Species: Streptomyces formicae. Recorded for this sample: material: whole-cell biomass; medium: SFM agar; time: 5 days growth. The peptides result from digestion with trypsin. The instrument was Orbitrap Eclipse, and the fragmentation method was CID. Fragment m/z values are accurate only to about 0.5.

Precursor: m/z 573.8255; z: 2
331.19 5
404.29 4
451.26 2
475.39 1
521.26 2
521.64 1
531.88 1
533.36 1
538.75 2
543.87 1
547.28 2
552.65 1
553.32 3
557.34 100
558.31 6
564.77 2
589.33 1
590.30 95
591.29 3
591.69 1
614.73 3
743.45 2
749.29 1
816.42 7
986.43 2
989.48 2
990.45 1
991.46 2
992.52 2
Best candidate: [TMTpro]-VADPEVGR
Match probability: 98%
Elemental formula: C43[13C]7H84N12[15N]2O16
Error: -0.1 ppm
Intensity explained: 86%
Protein match: Putative secreted protein (KY5_2989, A0A291Q938)
Protein positions: 492-499
Taxon: Streptomyces formicae
Observed mass: 1145.636 Da
Residues whose order the peaks leave open: A2-D3, P4-E5, V6-R8
Fragment matches: 331.19 -> y3, 404.29 -> b1, 557.34 -> y5, 558.31 -> y5 iso1, 564.77 -> precursor-H2O++, 590.30 -> b3, 591.29 -> b3 iso1, 816.42 -> b5